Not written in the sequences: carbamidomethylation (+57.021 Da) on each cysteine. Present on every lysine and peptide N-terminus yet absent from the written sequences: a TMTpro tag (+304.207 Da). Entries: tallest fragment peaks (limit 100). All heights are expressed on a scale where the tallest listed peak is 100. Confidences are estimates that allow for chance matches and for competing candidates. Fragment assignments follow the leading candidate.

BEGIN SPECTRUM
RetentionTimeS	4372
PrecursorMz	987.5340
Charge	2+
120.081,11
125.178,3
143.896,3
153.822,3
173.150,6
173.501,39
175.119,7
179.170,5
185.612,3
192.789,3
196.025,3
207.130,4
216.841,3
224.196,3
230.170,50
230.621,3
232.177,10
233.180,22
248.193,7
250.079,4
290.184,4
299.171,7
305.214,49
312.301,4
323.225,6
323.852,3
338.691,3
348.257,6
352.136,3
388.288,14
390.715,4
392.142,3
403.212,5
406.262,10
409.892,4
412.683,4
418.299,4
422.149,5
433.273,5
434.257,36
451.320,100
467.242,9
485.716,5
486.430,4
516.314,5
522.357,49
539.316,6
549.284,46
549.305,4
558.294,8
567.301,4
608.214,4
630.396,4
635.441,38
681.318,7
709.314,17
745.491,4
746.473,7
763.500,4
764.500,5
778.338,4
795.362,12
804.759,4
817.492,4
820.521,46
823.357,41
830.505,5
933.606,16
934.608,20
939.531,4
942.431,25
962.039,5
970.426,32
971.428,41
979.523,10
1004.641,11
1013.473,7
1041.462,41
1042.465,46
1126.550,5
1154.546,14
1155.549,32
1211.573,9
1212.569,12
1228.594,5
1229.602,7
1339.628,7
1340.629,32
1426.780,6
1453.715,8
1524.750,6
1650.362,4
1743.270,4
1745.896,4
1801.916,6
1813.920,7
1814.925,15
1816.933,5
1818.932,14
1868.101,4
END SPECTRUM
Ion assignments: 451.320 [y1], 522.357 [y2], 305.214 [whole tag], 820.521 [y5], 549.284 [b2], 1042.465 [b6+i], 823.357 [b4], 1041.462 [b6], 635.441 [y3], 434.257 [b1], 970.426 [b5], 942.431 [a5], 709.314 [b3], 933.606 [y6], 1154.546 [b7], 795.362 [a4], 1212.569 [b8+i], 1004.641 [y7], 120.081 [immonium F], 406.262 [a1], 1211.573 [b8], 1339.628 [b9], 681.318 [a3], 299.171 [int LGQ], 746.473 [y4-NH3], 1013.473 [a6], 1126.550 [a7], 422.149 [int CNF], 745.491 [y4-H2O], 763.500 [y4]
Peptide matches:
  EDCNFALGQLAK (prob. 99%)
Modifications: only the fixed ones | Formula: C74[13C]14H142N18[15N]4O26S | Precursor error: -0.1 ppm | Matched intensity: 56% | Cleavages seen: 11 of 11

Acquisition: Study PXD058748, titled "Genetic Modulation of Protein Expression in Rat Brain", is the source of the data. The biological source of the sample is Rattus norvegicus. Recorded for this sample: material: whole brain. The digest was prepared with trypsin. Tandem mass spectra were obtained on Orbitrap Fusion by means of HCD fragmentation.